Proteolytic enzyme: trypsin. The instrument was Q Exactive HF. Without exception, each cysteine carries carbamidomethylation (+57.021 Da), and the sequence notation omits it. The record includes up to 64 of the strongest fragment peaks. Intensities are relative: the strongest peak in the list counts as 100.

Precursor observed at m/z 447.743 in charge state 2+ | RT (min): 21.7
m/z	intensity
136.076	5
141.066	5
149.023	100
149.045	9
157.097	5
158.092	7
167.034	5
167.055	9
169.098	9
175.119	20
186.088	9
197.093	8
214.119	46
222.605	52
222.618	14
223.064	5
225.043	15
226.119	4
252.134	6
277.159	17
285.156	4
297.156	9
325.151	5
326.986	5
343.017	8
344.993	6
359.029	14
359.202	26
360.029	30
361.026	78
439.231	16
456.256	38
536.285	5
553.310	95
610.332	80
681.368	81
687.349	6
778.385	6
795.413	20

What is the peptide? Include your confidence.
VNAGPPPSR (prob. 99%)

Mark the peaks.
553.310  y5+
681.368  y7+
610.332  y6+
214.119  b2+
456.256  y4+
359.202  y3+
795.413  y8+
175.119  y1+
277.159  y5++
439.231  b5+
297.156  y6-NH3++
186.088  internal-NA
197.093  b2-NH3+
158.092  y1-NH3+
778.385  y8-NH3+
252.134  internal-GPP
536.285  b6+
325.151  b4-NH3+
285.156  b3+
226.119  internal-AGP